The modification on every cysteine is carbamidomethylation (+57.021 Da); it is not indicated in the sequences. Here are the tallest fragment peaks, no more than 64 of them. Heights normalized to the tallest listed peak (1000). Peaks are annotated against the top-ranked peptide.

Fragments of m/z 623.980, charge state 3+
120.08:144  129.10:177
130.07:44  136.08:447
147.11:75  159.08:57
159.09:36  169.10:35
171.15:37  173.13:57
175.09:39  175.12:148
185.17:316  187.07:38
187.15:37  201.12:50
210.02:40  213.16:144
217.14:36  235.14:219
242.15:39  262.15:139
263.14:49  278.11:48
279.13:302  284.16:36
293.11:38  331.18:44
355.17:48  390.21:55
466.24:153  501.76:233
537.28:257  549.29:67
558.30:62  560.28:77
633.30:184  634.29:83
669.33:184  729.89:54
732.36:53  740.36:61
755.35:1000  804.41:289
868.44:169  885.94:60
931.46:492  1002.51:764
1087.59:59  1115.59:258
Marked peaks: 175.12 y1 +R; 262.15 y2 +S; 390.21 y3 +Q; 537.28 y4 +F; 755.35 y6 +MS; 868.44 y7 +I; 804.41 y15++; 885.94 y16++ +Y; 263.14 b2 +VY; 931.46 b9; 466.24 b9++; 1002.51 b10 +A; 501.76 b10++; 1115.59 b11 +I; 558.30 b11++; 633.30 y12-H2O++; 549.29 b11-H2O++; 732.36 b14-NH3++; 235.14 a2; 1087.59 a11; 159.08 int GT; 187.07 int AD; 120.08 imm(F); 136.08 imm(Y)
Best candidate: VYARPGTADAIMSFQSR, probability 0.99
PTMs: none
Chemical formula: C81H128N24O25S
Share of listed intensity explained: 72%
Bonds covered: 9 of 16
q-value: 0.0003
Stretches of unproven order: A3-D9, M12-S13

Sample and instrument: Digestion enzyme: trypsin. Measured on Q Exactive (HCD).